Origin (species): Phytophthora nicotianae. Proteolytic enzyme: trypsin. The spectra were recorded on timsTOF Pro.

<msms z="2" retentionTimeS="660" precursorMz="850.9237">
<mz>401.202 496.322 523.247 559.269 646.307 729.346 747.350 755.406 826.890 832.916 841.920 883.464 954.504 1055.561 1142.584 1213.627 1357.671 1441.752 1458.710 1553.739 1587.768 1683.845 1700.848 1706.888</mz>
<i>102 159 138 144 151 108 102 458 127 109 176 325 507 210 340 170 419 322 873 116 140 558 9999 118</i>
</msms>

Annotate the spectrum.
mz,ion
496.322,y4
755.406,y7 +SGD
883.464,y8 +Q
954.504,y9 +A
1055.561,y10 +T
1142.584,y11 +S
1213.627,y12 +A
1357.671,y14 +GS
1458.710,y15 +T
1587.768,y16 +E
401.202,b4
559.269,b6 +SA
646.307,b7 +S
747.350,b8 +T
729.346,b8-H2O
841.920,p-H2O^2
1700.848,p

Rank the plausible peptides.
1. IETGSASTAQSGDVHIK [very strong]

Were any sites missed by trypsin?
There are none.